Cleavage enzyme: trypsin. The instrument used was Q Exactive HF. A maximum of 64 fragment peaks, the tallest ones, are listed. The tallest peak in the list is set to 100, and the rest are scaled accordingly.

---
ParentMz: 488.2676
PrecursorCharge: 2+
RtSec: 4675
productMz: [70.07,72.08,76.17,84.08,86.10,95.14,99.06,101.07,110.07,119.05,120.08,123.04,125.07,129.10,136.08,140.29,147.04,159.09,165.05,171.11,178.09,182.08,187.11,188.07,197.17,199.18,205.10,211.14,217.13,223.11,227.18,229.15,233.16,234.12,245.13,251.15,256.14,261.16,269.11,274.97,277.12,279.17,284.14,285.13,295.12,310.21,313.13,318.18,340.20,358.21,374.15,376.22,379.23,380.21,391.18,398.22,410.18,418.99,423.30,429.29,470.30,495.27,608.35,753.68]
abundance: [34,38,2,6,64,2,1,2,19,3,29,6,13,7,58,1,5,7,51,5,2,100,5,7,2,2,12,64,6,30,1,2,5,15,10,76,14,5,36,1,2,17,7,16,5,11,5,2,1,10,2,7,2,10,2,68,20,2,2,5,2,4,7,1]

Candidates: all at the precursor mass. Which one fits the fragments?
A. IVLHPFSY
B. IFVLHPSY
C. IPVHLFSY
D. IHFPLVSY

Answer: D

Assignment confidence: 0.99
Matched peaks:
Imm-P 70.07
Imm-V 72.08
Imm-L/I 86.10
Imm-H 110.07
Imm-F 120.08
Imm-Y 136.08
y1 182.08
internal VS 187.11
internal PL 211.14
internal FP-CO 217.13
internal FP 245.13
b2 251.15
y2 269.11
internal HF 285.13
internal PLV 310.21
internal FPL 358.21
b3-H2O 380.21
b3 398.22
b4 495.27
b5 608.35